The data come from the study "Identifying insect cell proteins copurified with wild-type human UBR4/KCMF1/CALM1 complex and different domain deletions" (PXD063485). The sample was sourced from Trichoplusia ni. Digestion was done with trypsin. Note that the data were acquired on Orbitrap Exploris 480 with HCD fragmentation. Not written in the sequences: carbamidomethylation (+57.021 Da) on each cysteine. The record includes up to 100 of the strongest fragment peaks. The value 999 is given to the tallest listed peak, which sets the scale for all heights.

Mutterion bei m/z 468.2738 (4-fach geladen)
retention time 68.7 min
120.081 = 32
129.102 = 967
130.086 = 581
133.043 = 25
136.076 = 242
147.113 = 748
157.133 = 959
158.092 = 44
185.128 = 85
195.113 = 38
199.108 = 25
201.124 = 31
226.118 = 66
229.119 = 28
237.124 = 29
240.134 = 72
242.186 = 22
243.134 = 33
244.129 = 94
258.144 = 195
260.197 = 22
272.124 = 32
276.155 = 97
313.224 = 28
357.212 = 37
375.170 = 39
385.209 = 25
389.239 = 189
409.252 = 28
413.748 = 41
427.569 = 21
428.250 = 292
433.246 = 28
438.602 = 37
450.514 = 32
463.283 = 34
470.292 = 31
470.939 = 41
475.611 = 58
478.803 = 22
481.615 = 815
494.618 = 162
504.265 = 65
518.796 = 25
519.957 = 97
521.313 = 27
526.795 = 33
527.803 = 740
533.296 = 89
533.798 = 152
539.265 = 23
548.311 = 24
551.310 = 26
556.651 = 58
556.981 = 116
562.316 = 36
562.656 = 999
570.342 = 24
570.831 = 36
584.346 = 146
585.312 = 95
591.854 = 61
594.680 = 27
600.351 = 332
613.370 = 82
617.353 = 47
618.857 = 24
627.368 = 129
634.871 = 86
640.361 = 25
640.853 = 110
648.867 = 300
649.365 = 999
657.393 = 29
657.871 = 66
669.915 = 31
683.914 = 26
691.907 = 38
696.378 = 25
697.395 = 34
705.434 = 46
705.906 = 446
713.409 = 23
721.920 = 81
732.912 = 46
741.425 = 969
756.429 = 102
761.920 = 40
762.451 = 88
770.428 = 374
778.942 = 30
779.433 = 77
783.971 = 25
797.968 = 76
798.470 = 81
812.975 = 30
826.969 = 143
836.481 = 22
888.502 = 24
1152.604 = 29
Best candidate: AIKDERLRSALLDLEK [very strong]
Molecular formula: C81H144N24O26; Precursor mass error: -1.2 ppm; Intensity explained: 63%; Source protein: Kinesin-like protein (LOC113498683, A0A7E5W254); Residues: 524-539; Residues the ladder does not order: R6-R8
Peak labels:
* 147.113 = y1
* 276.155 = y2
* 389.239 = y3
* 504.265 = y4
* 617.353 = y5
* 888.502 = y8
* 657.393 = y11++
* 438.602 = y11+++
* 721.920 = y12++
* 481.615 = y12+++
* 779.433 = y13++
* 519.957 = y13+++
* 562.656 = y14+++
* 600.351 = y15+++
* 450.514 = y15++++
* 185.128 = b2
* 313.224 = b3
* 428.250 = b4
* 357.212 = b9+++
* 570.831 = b10++
* 627.368 = b11++
* 683.914 = b12++
* 741.425 = b13++
* 494.618 = b13+++
* 797.968 = b14++
* 129.102 = y1-H2O
* 130.086 = y1-NH3
* 258.144 = y2-H2O
* 713.409 = y6-NH3
* 570.342 = y10-H2O++
* 770.428 = y13-H2O++
* 526.795 = b9-NH3++
* 562.316 = b10-NH3++
* 618.857 = b11-NH3++
* 732.912 = b13-NH3++
* 157.133 = a2
* 201.124 = internal-LD-CO
* 229.119 = internal-LD
* 242.186 = internal-IK
* 243.134 = internal-LE
* 244.129 = internal-KD
* 798.470 = b14++ isotope